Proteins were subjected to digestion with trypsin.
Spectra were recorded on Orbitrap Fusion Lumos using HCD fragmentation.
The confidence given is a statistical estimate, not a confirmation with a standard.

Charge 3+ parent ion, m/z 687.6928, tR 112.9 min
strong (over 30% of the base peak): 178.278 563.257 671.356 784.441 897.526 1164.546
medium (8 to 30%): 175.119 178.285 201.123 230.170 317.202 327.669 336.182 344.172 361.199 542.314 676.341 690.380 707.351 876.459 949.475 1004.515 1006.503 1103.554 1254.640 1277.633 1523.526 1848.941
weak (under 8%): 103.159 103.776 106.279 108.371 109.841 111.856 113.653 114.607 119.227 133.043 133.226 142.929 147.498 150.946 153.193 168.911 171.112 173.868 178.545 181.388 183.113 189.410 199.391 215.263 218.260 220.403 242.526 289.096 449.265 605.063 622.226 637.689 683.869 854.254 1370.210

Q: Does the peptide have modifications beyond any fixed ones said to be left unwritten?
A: Yes. To report: a TMT 6/10/11-plex tag on the N-terminus and carbamidomethylation on C7.

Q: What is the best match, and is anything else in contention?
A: (+229.16)-SPQELLC(+57.02)GASLISDRW
How sure: 99%

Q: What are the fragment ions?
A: y2+ (361.199); y4+ (563.257); y5+ (676.341); y7+ (876.459); y9+ (1004.515); y10+ (1164.546); y11+ (1277.633); b1+ (317.202); b3+ (542.314); b4+ (671.356); b5+ (784.441); b6+ (897.526); y2-NH3+ (344.172); b10-H2O+ (1254.640); internal SL-H2O (183.113); internal SL (201.123); internal C(+57.02)GA (289.096); imm(C(cam)) (133.043); tag ion (230.170)